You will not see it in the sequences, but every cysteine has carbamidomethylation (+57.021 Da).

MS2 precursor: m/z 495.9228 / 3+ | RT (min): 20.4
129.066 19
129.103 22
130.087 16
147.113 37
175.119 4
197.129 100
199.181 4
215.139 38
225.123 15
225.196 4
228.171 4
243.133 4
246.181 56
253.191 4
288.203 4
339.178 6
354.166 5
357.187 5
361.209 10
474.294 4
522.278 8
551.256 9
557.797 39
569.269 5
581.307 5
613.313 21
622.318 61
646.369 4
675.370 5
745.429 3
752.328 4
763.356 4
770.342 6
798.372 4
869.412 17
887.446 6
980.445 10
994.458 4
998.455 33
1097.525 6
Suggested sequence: EIEARPDSNIDVK (very high)
Modified residues: none
Elemental formula: C62H104N18O24
Explained intensity: 60%
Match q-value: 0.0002
Protein match: Uncharacterized protein (GPY51_12595, A0A6L9JPF4)
Protein positions: 447-459
Taxon: Photorhabdus laumondii
Assignments: 147.113 [y1 +K] | 246.181 [y2 +V] | 361.209 [y3 +D] | 474.294 [y4 +I] | 675.370 [y6 +SN] | 887.446 [y8 +PD] | 522.278 [y9++ +R] | 557.797 [y10++ +A] | 622.318 [y11++ +E] | 243.133 [b2 +EI] | 129.103 [y1-H2O] | 130.087 [y1-NH3] | 228.171 [y2-H2O] | 613.313 [y11-H2O++] | 225.123 [b2-H2O] | 354.166 [b3-H2O] | 581.307 [b5-H2O] | 994.458 [b9-H2O] | 215.139 [a2] | 339.178 [int. EAR-H2O] | 357.187 [int. EAR]

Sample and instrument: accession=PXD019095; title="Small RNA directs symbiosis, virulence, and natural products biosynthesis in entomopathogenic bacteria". Source species: Photorhabdus laumondii. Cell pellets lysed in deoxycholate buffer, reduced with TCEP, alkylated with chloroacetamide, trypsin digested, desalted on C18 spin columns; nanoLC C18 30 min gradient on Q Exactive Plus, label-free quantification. Digested with trypsin.